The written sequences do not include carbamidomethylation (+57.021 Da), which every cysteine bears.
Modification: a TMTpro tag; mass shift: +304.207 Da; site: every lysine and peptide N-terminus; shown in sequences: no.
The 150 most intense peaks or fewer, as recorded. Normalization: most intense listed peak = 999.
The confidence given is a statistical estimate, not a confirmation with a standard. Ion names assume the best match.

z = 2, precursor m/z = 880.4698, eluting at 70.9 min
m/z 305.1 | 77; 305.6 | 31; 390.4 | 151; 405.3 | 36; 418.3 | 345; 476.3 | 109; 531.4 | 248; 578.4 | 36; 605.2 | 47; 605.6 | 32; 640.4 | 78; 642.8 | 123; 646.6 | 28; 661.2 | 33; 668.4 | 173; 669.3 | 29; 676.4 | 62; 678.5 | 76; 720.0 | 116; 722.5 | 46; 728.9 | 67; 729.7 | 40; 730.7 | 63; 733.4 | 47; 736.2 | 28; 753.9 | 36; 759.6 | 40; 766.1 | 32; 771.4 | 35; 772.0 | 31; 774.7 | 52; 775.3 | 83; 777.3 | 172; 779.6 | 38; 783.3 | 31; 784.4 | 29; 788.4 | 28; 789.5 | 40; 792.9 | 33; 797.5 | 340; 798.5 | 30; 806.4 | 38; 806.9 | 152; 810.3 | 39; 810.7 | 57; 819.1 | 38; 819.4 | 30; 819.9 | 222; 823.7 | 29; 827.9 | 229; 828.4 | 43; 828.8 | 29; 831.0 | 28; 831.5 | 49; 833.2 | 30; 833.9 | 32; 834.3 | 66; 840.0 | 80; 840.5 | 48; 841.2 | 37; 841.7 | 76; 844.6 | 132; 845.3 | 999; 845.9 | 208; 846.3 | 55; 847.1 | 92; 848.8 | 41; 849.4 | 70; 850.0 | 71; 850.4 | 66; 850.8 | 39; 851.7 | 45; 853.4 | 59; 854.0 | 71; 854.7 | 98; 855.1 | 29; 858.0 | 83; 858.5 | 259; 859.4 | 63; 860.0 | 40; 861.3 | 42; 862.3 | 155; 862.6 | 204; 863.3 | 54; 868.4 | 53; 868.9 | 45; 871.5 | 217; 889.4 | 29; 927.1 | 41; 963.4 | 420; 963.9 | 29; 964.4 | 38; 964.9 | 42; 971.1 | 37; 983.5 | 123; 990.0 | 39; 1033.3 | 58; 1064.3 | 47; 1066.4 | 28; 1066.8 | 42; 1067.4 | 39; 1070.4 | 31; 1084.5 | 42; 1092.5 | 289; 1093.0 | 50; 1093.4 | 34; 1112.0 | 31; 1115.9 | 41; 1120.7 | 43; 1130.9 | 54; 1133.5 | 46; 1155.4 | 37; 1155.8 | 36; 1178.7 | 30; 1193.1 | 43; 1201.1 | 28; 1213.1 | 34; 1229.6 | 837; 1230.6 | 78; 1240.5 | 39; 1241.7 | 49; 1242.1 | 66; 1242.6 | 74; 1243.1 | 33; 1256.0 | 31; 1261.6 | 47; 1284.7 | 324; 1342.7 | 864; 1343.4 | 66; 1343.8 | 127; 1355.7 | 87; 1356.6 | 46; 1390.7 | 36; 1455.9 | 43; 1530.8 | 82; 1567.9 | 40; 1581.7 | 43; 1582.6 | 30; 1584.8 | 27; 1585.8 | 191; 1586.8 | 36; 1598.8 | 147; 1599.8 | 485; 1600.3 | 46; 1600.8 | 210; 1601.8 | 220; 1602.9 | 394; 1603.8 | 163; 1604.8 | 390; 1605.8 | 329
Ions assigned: [(390.4, "a1"), (405.3, "y3"), (418.3, "b1"), (476.3, "y4"), (531.4, "b2"), (640.4, "a3"), (642.8, "b8++"), (668.4, "b3"), (669.3, "b3 13C"), (676.4, "y6"), (777.3, "y7"), (797.5, "b4"), (798.5, "b4 13C"), (871.5, "precursor-H2O++"), (963.4, "y8"), (983.5, "b5"), (1092.5, "y9"), (1229.6, "y10"), (1230.6, "y10 13C"), (1284.7, "b8"), (1342.7, "y11"), (1355.7, "b9"), (1356.6, "b9 13C"), (1567.9, "b11-H2O"), (1585.8, "b11"), (1586.8, "b11 13C")]
Rank 1: ILHEWTAEATER
Confidence in the match: 0.99
Competing matches: nothing close
Modifications: only the fixed ones
Molecular formula: C72[13C]7H123N19[15N]2O24
Matched intensity: 35%
Backbone bonds with an ion: 9 of 11
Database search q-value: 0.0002
Protein: D-threo-aldose 1-dehydrogenase (KY5_0078, A0A291Q0S1)
Taxon: Streptomyces formicae
Measured neutral mass: 1758.925 Da
Order taken from the database: A7-E8, T10-E11

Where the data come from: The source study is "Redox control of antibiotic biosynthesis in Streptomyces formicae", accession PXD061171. The analysed material came from Streptomyces formicae. Sample details: material: whole-cell biomass; medium: SFM agar; time: 5 days growth. For digestion, trypsin was used. Instrument and fragmentation method: Orbitrap Eclipse, CID. Low-resolution MS/MS; allow 0.5 m/z on fragment masses.